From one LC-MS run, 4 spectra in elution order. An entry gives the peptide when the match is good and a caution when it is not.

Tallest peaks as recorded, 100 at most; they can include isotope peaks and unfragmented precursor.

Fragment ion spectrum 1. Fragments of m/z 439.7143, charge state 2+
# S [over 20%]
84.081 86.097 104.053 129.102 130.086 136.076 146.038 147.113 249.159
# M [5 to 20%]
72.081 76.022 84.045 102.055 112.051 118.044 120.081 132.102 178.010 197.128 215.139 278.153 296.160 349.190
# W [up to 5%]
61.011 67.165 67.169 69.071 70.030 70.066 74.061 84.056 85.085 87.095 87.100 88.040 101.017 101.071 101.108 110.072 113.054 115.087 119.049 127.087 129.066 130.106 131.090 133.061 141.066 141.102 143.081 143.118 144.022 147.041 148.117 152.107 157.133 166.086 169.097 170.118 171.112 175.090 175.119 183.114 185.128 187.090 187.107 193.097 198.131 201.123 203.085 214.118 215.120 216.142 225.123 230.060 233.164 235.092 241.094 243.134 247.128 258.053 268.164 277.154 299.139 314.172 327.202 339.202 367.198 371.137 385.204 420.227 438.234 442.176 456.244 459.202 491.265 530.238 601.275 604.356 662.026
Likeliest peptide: no confident match

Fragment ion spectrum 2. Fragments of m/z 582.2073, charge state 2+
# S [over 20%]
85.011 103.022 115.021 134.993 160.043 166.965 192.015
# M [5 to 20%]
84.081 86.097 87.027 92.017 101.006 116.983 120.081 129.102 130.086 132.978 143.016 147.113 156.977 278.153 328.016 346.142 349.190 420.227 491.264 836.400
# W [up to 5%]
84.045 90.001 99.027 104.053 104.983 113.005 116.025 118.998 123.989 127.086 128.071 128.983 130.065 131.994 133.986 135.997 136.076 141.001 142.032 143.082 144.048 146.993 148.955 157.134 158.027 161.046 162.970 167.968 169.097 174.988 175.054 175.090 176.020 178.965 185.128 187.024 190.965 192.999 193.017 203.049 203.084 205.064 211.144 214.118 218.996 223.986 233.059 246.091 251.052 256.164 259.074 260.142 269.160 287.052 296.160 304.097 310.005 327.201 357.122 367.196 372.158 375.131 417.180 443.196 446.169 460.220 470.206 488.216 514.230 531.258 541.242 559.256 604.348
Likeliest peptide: not identified

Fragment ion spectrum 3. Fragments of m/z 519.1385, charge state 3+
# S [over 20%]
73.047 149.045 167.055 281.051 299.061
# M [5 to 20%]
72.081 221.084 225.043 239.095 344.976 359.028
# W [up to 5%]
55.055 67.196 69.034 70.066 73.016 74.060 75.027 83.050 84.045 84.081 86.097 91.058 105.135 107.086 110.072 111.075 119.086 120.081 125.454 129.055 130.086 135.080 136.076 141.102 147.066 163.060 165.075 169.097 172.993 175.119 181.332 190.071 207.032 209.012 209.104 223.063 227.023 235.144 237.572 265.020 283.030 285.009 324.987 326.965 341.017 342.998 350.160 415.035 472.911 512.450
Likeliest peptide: no confident match

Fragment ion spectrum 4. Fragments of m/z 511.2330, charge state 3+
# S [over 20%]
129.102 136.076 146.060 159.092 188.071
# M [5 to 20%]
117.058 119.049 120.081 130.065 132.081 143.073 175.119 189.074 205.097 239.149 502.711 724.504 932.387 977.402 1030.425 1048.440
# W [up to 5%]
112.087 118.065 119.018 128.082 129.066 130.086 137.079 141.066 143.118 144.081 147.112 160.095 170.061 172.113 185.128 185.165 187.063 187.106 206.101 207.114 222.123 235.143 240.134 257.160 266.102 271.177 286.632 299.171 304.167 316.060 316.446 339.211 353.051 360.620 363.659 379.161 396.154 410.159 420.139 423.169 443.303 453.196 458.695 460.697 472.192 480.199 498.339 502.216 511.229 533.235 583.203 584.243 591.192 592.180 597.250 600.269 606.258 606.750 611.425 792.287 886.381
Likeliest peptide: not identified

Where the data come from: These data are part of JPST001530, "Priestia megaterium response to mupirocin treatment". The analysed material came from Priestia megaterium NBRC 15308 = ATCC 14581. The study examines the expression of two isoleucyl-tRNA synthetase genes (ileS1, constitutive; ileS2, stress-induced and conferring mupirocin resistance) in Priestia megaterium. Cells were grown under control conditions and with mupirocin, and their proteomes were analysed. Recorded for this sample: strain: NBRC 15308 (ATCC 14581). The protease here was trypsin. Note that the instrument was Q Exactive.